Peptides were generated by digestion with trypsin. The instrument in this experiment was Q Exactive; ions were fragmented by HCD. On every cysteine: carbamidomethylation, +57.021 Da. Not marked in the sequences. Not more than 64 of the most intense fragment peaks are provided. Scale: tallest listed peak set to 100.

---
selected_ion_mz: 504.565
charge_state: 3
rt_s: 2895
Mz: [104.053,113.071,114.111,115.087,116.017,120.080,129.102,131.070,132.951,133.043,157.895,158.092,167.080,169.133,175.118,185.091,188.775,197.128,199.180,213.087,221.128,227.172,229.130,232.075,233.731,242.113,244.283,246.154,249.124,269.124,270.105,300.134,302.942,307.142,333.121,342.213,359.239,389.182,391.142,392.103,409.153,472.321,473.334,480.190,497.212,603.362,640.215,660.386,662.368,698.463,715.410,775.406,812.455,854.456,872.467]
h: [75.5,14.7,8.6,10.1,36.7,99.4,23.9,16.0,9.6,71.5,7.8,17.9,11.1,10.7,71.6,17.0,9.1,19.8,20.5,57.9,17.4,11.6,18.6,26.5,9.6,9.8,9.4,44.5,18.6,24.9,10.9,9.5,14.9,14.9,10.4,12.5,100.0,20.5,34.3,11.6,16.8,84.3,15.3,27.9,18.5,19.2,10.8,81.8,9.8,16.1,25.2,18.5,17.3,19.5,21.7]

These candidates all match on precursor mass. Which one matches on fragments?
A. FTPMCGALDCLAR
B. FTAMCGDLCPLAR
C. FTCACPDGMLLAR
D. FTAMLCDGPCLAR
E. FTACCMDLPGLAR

Option C. Count of matched b and y ions: 4 for A, 4 for B, 12 for C, 4 for D and 7 for E.

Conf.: 99%
Peak identities: 175.118 -> y1, 246.154 -> y2, 359.239 -> y3, 472.321 -> y4, 603.362 -> y5, 660.386 -> y6, 775.406 -> y7, 872.467 -> y8, 249.124 -> b2, 409.153 -> b3, 480.190 -> b4, 640.215 -> b5, 158.092 -> y1-NH3, 229.130 -> y2-NH3, 342.213 -> y3-NH3, 854.456 -> y8-H2O, 391.142 -> b3-H2O, 221.128 -> a2, 185.091 -> internal-PD-CO, 199.180 -> internal-LL-CO, 213.087 -> internal-PD, 227.172 -> internal-LL, 232.075 -> internal-CA, 270.105 -> internal-PDG, 333.121 -> internal-TCA, 392.103 -> internal-CAC, 104.053 -> imm(M), 120.080 -> imm(F), 133.043 -> imm(C(cam))